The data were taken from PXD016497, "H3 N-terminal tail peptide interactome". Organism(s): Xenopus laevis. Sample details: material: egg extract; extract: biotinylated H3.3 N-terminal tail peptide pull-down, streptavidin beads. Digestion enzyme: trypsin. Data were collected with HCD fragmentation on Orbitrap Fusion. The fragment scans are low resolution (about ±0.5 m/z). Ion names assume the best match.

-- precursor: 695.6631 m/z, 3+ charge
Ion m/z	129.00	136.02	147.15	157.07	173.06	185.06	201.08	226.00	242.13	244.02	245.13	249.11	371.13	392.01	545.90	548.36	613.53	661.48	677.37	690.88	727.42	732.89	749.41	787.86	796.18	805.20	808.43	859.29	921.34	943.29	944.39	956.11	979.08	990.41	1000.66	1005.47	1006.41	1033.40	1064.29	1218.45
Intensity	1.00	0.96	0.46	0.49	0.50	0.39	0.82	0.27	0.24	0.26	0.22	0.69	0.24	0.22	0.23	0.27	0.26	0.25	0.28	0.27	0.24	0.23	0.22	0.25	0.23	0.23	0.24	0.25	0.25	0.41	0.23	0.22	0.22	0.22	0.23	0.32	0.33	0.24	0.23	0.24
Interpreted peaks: 129.00: y1-H2O, 136.02: Y immonium, 147.15: y1, 173.06: a2, 201.08: b2, 548.36: y4, 805.20: y12++, 943.29: y14++, 1005.47: y7, 1218.45: y9
First choice: AEYLDQFNVFFYHYTK, probability 0.90
PTMs: none | Chemical formula: C102H133N21O27 | Theoretical neutral mass: 2083.9680 Da | Matched intensity: 39% | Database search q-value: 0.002 | Protein match: E3 ubiquitin-protein ligase (ubr1.L, A0A8J0TKT2) | Position in protein: 822-837 | Taxon: Xenopus laevis | Neutral mass: 2083.967 Da | Stretches of unproven order: A1-E2, Y3-L4, D5-F7, N8-V9, F10-Y12, H13-T15